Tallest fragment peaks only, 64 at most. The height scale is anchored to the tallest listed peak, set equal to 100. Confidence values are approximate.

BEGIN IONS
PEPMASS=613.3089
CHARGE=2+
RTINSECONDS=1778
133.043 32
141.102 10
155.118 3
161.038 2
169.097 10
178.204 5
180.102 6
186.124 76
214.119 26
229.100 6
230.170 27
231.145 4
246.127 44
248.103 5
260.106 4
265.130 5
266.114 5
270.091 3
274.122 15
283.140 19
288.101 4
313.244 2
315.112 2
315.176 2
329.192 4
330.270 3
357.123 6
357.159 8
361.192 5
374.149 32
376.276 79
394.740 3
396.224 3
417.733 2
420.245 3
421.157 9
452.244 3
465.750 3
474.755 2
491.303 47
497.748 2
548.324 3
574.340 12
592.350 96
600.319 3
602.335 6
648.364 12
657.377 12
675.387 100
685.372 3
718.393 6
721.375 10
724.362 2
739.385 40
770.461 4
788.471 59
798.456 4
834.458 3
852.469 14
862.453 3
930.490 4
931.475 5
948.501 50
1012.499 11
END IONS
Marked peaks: 133.04 -> Imm-C(cam) | 186.12 -> a2+ | 214.12 -> b2+ | 230.17 -> whole tag | 246.13 -> internal C(+57.02)L-CO | 260.11 -> internal VC(+57.02) | 274.12 -> internal C(+57.02)L | 357.12 -> b3-NH3+ | 361.19 -> y4-H2O++ | 374.15 -> b3+ | 376.28 -> y1+ | 417.73 -> y5-H2O++ | 421.16 -> internal C(+57.02)LM(+15.99) | 491.30 -> y2+ | 497.75 -> y6-H2O++ | 574.34 -> y3-H2O+ | 592.35 -> y3+ | 675.39 -> y4-CH4SO+ | 721.38 -> y4-H2O+ | 739.39 -> y4+ | 788.47 -> y5-CH4SO+ | 834.46 -> y5-H2O+ | 852.47 -> y5+ | 948.50 -> y6-CH4SO+ | 1012.50 -> y6+
Assignment: NVC(+57.02)LM(+15.99)TDK(+229.16) [99%]
Chemical formula: C47[13C]4H89N12[15N]O17S2; Calculated monoisotopic mass: 1224.6045 Da; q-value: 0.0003; Organism: Mus musculus; Order taken from the database: N1-V2

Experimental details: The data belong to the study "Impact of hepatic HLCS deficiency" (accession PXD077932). Taxon: Mus musculus. Digestion was done with trypsin. These are HCD spectra acquired on Orbitrap Fusion Lumos.